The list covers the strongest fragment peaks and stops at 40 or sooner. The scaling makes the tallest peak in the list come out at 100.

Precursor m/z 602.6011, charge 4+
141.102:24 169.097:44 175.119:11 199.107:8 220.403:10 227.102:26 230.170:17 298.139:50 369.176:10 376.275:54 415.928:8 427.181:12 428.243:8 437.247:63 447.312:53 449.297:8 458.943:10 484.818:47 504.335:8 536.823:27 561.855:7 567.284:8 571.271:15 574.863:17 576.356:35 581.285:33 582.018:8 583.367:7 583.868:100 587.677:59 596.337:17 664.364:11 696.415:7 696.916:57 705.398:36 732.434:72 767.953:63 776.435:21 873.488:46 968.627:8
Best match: [+229.1629]-AAK[+229.1629]PAAPTPEAAPAEEAK[+229.1629] 99%
Modified residues: a TMT 6/10/11-plex tag on the N-terminus, a TMT 6/10/11-plex tag on K3 and a TMT 6/10/11-plex tag on K18; Calculated monoisotopic mass: 2406.3727 Da; Precursor mass error: +1.1 ppm; Matched intensity: 78%; Bonds covered: 11 of 17; Measured neutral mass: 2406.375 Da; Order taken from the database: A1-A5, P7-T8, P9-E10
Assignments:
141.102,internal PA-CO
169.097,internal PA
199.107,internal PT
227.102,internal PE
230.170,intact tag
298.139,internal PEA
369.176,internal PEAA
376.275,y1
427.181,internal PAEE
428.243,y6-H2O 2+
437.247,y6 2+
447.312,y2
449.297,b5 2+
484.818,b6 2+
574.863,b8-H2O 2+
576.356,y3
583.868,b8 2+
696.916,b10 2+
705.398,y4
732.434,b11 2+
767.953,b12 2+
776.435,y5
873.488,y6
968.627,b6

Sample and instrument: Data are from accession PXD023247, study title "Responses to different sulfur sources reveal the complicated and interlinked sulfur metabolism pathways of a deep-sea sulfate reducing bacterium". Species: Oceanidesulfovibrio marinus. Conditions of this sample: run type: fraction series; strain: CS1; material: cells. The proteins underwent trypsin digestion. MS2 spectra: HCD, acquired on Q Exactive Plus.